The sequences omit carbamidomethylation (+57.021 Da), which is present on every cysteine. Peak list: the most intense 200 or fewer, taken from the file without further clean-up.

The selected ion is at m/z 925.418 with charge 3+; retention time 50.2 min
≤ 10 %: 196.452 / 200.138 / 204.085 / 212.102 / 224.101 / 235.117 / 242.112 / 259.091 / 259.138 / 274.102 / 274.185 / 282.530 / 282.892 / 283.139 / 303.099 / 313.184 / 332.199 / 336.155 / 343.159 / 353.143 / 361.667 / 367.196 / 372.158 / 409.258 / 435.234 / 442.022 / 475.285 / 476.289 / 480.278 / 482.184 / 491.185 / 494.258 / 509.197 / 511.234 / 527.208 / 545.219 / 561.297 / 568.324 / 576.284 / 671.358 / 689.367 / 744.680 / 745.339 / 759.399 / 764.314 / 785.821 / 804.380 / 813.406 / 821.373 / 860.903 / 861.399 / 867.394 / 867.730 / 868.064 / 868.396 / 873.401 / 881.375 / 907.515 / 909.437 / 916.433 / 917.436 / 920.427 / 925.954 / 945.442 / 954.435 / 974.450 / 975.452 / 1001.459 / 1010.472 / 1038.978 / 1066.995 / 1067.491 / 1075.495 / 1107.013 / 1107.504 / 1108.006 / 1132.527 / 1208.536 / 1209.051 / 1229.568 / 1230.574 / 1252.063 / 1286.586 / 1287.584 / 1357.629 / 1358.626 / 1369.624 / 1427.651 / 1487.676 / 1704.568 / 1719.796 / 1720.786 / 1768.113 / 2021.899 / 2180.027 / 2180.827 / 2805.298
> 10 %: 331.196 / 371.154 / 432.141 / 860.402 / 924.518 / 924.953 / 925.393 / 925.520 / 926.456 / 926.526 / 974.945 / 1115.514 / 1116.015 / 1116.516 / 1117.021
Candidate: SSPSGEPGGAPMPHQAGPGGVDQDSAEVR
Confidence: 99%
Mods: none | From protein: Lysine-specific histone demethylase (KDM1A, A0A671V9X6) | Residues: 81-109 | Organism: Sparus aurata | Observed mass: 2773.232 Da | Stretches of unproven order: G5-E6, G8-A10, P11-M12, P13-Q15, G20-D22, Q23-D24, S25-E27, V28-R29
Labelled peaks: int(PGG) (212.10); int(PSG-H2O) (224.10); int(PSG) (242.11); int(SGE) (274.10); y2+ (274.19); int(PGGA) (283.14); int(VDQ) (343.16); int(PSGE) (371.15); int(PSGE) isotope (372.16); int(PGGAPM) (511.23); b6-H2O+ (527.21); b6+ (545.22); y5+ (561.30); y7+ (804.38); y17++ (860.40); y17++ isotope (860.90); y17++ 2nd isotope (861.40); y27+++ (867.39); y27+++ isotope (867.73); y27+++ 2nd isotope (868.06); y27+++ 3rd isotope (868.40); y19++ (974.45); y19++ isotope (974.95); y19++ 2nd isotope (975.45); y9-NH3+ (1001.46); y22++ (1067.00); y22++ isotope (1067.49); y10+ (1075.50); y23++ (1115.51); y23++ isotope (1116.02); y23++ 2nd isotope (1116.52); y23++ 3rd isotope (1117.02); y11+ (1132.53); y25++ (1208.54); y12+ (1229.57); y12+ isotope (1230.57); y26++ (1252.06); y13+ (1286.59); y13+ isotope (1287.58); y14+ (1357.63); y14+ isotope (1358.63); y17+ (1719.80); y17+ isotope (1720.79)

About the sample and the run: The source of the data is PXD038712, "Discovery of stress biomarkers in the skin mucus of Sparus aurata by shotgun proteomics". organism=Sparus aurata. The sample: material: skin mucus; treatment: hypoxia. The digestion used trypsin. Instrument used: Q Exactive.